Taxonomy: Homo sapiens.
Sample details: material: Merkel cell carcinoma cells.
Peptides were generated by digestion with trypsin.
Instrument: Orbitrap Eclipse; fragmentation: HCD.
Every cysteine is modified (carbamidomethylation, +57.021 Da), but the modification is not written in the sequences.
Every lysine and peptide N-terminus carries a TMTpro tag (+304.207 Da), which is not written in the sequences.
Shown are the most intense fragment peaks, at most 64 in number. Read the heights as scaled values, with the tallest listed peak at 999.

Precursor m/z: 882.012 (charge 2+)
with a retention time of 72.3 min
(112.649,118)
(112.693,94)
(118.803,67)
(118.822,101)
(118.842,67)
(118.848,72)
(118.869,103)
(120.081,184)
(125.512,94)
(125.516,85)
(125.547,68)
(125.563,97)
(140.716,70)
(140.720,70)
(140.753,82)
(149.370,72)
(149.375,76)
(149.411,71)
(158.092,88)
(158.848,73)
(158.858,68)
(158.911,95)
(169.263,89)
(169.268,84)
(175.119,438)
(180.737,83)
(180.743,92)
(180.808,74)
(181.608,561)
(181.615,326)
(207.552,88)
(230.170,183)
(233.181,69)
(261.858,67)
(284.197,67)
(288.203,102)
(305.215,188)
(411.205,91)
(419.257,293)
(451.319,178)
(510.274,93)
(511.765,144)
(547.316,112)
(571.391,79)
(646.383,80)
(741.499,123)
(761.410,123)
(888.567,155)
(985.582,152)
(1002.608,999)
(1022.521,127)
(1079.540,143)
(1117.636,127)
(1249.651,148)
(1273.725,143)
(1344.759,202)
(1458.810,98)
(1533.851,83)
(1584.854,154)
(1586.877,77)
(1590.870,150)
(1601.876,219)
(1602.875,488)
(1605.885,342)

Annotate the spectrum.
y1 +R = 175.12; y2 +L = 288.20; y5 +GLL = 571.39; y7 +GL = 741.50; y8 +F = 888.57; y9 +N = 1002.61; y10 +D = 1117.64; y12 +GV = 1273.73; y13 +A = 1344.76; b1 +N = 419.26; b3 +AG = 547.32; b4 +V = 646.38; b5 +D = 761.41; b7 +NF = 1022.52; b8 +G = 1079.54; b10 +LG = 1249.65; y1-NH3 = 158.09; y9-NH3 = 985.58; internal LGL = 284.20; imm F = 120.08; intact tag = 305.22

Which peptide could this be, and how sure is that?
NAGVDNFGLGLLLR - near certain

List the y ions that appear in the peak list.
y1, y2, y5, y7, y8, y9, y10, y12 and y13.

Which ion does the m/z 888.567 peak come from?
The identity of the m/z 888.567 peak is y8: the last 8 residues (FGLGLLLR), charge 1+.

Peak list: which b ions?
b1, b3, b4, b5, b7, b8 and b10.